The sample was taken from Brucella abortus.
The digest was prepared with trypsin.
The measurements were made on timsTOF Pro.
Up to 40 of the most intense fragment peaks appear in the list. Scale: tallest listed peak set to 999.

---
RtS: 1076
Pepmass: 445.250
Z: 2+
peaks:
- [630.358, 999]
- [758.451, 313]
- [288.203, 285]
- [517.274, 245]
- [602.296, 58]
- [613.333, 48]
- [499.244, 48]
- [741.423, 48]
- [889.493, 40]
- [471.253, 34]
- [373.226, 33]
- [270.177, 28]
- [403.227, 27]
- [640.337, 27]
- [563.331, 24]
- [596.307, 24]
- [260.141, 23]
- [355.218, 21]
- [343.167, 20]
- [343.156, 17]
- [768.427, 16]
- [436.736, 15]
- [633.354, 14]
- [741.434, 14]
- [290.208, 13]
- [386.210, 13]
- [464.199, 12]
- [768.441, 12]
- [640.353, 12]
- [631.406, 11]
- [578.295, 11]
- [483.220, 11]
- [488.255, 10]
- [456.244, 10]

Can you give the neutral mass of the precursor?
It comes to 888.485 Da, via (m/z − 1.00728) × 2.

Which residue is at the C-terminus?
R (arginine).

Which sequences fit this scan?
* MKLNDLR (0.99)

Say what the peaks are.
288.20	y2
403.23	y3
517.27	y4
630.36	y5
758.45	y6
260.14	b2
373.23	b3
602.30	b5
613.33	y5-17
741.42	y6-17
355.22	b3-18
436.74	precursor-17^2+
889.49	precursor
456.24	internal LNDL
471.25	internal KLND

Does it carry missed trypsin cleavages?
1 left uncut: after K2.

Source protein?
Large ribosomal subunit protein uL15 (rplO, Q57CS7), residues 1 to 7.

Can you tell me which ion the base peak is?
It is y5 at m/z 630.358: the last 5 residues (LNDLR), charge 1+.

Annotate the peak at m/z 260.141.
m/z 260.141 is identified as b2, representing the first 2 residues (MK), charge 1+.